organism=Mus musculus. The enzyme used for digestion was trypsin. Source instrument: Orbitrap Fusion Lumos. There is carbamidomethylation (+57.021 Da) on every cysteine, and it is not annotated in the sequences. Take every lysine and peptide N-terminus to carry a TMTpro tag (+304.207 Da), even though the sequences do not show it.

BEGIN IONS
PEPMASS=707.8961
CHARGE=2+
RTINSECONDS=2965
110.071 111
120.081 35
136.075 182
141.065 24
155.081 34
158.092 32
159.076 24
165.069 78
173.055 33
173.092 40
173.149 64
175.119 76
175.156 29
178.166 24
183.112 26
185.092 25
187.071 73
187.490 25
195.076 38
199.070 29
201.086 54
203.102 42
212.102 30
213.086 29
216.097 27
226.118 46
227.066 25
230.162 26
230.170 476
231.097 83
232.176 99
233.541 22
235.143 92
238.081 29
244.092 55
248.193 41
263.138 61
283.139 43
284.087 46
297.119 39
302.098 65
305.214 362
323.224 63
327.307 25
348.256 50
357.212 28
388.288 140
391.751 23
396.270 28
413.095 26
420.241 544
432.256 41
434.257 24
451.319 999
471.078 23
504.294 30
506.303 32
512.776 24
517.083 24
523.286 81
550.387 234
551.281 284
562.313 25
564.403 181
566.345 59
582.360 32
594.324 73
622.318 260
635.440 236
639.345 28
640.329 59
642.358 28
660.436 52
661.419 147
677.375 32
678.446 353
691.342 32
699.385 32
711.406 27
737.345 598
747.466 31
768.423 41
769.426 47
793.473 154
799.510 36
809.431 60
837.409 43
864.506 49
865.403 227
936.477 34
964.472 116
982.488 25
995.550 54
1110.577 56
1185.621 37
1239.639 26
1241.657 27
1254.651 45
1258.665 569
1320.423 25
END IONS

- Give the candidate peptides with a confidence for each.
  {"DMAN(deam)QVK": 0.99}

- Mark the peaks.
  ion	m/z
int AN(deam)-CO	159.076
int AN(deam)	187.071
int N(deam)Q-CO	216.097
int N(deam)Q	244.092
cleaved tag	305.214
b1	420.241
y1	451.319
a2	523.286
y2	550.387
b2	551.281
a3	594.324
b3	622.318
y3-H2O	660.436
y3-NH3	661.419
y3	678.446
prec-NH3^2	699.385
b4	737.345
y4	793.473
a5	837.409
y5	864.506
b5	865.403
a6	936.477
b6	964.472
y6	995.550

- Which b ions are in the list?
  b1, b2, b3, b4, b5 and b6.